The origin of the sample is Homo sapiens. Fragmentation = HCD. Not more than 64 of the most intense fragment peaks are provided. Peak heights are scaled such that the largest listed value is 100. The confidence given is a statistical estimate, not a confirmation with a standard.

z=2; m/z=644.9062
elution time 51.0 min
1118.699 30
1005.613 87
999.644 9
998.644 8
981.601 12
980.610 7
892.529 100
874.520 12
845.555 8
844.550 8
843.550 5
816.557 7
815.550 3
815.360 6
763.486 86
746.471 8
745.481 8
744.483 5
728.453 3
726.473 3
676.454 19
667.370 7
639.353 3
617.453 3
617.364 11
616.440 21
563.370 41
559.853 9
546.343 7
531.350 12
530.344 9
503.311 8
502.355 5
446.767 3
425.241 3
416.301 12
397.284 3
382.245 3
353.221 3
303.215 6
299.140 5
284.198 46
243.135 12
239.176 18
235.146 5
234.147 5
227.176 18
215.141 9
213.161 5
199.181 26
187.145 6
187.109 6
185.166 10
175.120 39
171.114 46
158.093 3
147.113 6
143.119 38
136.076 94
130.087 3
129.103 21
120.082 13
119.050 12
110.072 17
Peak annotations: 175.120 is y1 +R, 303.215 is y2 +K, 416.301 is y3 +L, 563.370 is y4 +F, 676.454 is y5 +I, 763.486 is y6 +S, 382.245 is y6(2+), 892.529 is y7 +E, 446.767 is y7(2+), 1005.613 is y8 +L, 503.311 is y8(2+), 1118.699 is y9 +I, 559.853 is y9(2+), 171.114 is b2 +AV, 284.198 is b3 +I, 397.284 is b4 +L, 158.093 is y1-NH3, 546.343 is y4-NH3, 745.481 is y6-H2O, 874.520 is y7-H2O, 143.119 is a2, 185.166 is internal VI-CO, 199.181 is internal IL-CO, 213.161 is internal VI, 215.141 is internal LE-CO, 227.176 is internal IL, 243.135 is internal LE, 120.082 is imm. F
Peptide call: AVILESIFLKR
Match probability: 99%
Other contenders: -
Modified residues: none
Molecular formula: C61H105N15O15
Calculated mass: 1287.7915 Da
Mass error: +5.0 ppm
Share of listed intensity explained: 66%
Backbone bonds with an ion: 9 of 10
Protein match: Tyrosine-protein kinase BTK (BTK, Q06187)
Species: Homo sapiens
Precursor neutral mass: 1287.798 Da